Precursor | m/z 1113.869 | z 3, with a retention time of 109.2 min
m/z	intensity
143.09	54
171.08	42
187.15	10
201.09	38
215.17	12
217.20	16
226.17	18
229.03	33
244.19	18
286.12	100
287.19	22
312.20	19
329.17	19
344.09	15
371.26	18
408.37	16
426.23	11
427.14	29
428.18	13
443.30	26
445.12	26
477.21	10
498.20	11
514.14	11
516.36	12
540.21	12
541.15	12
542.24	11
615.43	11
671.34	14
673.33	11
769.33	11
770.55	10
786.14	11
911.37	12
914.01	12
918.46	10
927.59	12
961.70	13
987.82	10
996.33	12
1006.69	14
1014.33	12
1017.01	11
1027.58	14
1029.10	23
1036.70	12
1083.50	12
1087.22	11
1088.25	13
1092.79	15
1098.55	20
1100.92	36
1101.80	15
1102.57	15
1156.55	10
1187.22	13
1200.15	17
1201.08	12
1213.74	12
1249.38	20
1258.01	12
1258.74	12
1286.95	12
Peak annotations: 427.14 (y3 +S(ph)IK), 541.15 (y4 +N), 769.33 (y6 +EV), 911.37 (y16^2), 1100.92 (y19^2 +LHE), 1213.74 (y21^2 +QP), 1249.38 (y22^2 +A), 171.08 (b2 +AV), 286.12 (b3 +D), 514.14 (b5 +ID), 615.43 (b6 +T), 329.17 (y3-H3PO4), 443.30 (y4-H3PO4), 671.34 (y6-H3PO4), 1098.55 (y10-H3PO4), 1200.15 (y22-H3PO4^2), 143.09 (a2)
Matches:
- AVDIDTIDAQPLHEGPKIDDSPQDEVNS(ph)IK, 98%
Mods: phosphorylation on S28
Elemental formula: C139H224N37O56P
Explained intensity: 40%
Bonds covered: 11 of 29
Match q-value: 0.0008
Source protein: Vacuolar basic amino acid transporter 4 (VBA4, Q04602)
Position in protein: 79-108

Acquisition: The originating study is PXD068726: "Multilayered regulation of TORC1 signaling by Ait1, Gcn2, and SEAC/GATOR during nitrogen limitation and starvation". The sample analysed here came from Saccharomyces cerevisiae. The digesting enzyme was trypsin. Mass spectrometer used: Orbitrap Fusion Lumos. The fragment scans are low resolution (about ±0.5 m/z).